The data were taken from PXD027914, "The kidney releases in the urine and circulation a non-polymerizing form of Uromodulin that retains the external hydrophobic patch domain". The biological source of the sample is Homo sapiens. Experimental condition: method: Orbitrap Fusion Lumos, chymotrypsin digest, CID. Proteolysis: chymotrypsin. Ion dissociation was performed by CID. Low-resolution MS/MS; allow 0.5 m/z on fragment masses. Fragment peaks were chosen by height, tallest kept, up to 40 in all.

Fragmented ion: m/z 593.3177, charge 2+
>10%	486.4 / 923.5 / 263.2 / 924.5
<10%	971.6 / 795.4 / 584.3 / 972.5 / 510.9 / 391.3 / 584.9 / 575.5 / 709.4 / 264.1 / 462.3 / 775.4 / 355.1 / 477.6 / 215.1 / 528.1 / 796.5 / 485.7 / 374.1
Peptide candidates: {"DVPVERVQPF": "99%"}
Modifications: none
Molecular formula: C54H84N14O16
Monoisotopic mass: 1184.6190 Da
Mass error: +1.6 ppm
Share of listed intensity explained: 93%
Observed mass: 1184.621 Da
Order not shown by the fragments: D1-V2, P3-V7
Ions assigned:
ion	m/z
b(2)	215.1
y(2)	263.2
y(3)	391.3
y(8)++	486.4
b(9)++	510.9
precursor-H2O++	584.3
b(7)	795.4
b(7) isotope	796.5
b(8)	923.5
b(8) isotope	924.5
y(8)	971.6
y(8) isotope	972.5